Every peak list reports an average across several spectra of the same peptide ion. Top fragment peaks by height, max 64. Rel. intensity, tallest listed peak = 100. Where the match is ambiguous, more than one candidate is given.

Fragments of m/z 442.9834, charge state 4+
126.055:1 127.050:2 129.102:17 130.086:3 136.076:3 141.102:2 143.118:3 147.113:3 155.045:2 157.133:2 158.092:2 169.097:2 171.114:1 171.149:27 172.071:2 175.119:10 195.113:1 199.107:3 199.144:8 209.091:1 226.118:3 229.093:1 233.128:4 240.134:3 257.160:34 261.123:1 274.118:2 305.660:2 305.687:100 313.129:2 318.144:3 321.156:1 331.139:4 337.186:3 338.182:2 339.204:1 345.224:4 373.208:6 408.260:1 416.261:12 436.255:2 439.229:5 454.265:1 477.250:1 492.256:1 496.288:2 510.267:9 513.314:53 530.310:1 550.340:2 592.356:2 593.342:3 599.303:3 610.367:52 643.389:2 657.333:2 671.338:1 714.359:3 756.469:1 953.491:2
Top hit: LADKPYGAPEKPEPEK - good
Mods: none
Elemental formula: C80H125N19O26
Calculated mass: 1767.9043 Da
Stretches of unproven order: L1-K4, P5-A8, P9-K11, P12-E13, P14-E15
Annotation: 129.10 y1-H2O | 130.09 y1-NH3 | 136.08 imm Y | 147.11 y1 | 157.13 a2 | 373.21 y3 | 477.25 y8²⁺ | 599.30 y5 | 671.34 y12²⁺ | 953.49 y8

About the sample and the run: Sample species: Escherichia coli. Fragmented by HCD.